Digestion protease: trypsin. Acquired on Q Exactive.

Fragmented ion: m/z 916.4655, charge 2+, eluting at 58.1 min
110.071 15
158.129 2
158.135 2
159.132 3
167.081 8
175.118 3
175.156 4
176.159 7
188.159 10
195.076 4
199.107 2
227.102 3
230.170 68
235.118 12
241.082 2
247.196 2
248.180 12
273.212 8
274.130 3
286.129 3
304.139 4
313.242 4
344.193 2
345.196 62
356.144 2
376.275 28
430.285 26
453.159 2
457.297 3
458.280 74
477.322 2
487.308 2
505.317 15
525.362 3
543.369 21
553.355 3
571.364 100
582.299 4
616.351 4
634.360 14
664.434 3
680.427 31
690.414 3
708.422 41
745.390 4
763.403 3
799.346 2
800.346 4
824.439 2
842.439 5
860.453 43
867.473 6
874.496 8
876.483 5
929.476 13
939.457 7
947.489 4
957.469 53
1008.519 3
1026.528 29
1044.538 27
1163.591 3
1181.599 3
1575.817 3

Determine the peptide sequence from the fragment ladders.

Precursor m/z = 916.4655, charge = 2+, neutral mass = 1830.916 Da.

y ions, from the C-terminus, starting at water plus a proton (19.018):
y1 376.275: +357.257 = K(+229.16)
y2 505.317: +129.042 = E
y3 634.360: +129.043 = E
y4 763.403: +129.043 = E
y5 860.453: +97.050 = P
Last y -> MH+ (whole peptide): 971.47 = unidentified residues

From the N-terminus, the b series, with one proton (1.007) as its origin:
b1 345.196: +344.189 = D with the terminal +229.16
b2 458.280: +113.084 = L/I
b3 571.364: +113.084 = L/I
b4 708.422: +137.058 = H

Across the two ladders, b 708.422 to the complement of y 860.453: 264.06 = unidentified residues

These singly charged ions give only part of the sequence: (tmt)-DLLH[264.06 Da]PEEEK(tmt). L = Leu or Ile.

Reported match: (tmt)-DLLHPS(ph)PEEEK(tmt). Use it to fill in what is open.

- PS(ph): calculated 264.051, observed 264.06
Whole peptide: calculated 1830.917 Da, measured 1830.916.

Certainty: very strong
Annotated peaks: 376.275 = y1, 505.317 = y2, 634.360 = y3, 763.403 = y4, 860.453 = y5, 345.196 = b1, 458.280 = b2, 571.364 = b3, 708.422 = b4, 487.308 = y2-H2O, 616.351 = y3-H2O, 745.390 = y4-H2O, 842.439 = y5-H2O, 929.476 = y6-H3PO4, 1026.528 = y7-H3PO4, 1163.591 = y8-H3PO4, 582.299 = y8-H3PO4²⁺, 553.355 = b3-H2O, 690.414 = b4-H2O, 874.496 = b6-H3PO4, 430.285 = a2, 543.369 = a3, 680.427 = a4, 867.473 = precursor-H3PO4²⁺, 199.107 = internal PE-CO, 227.102 = internal PE, 235.118 = internal HP, 356.144 = internal PEE, 110.071 = imm H, 230.170 = intact tag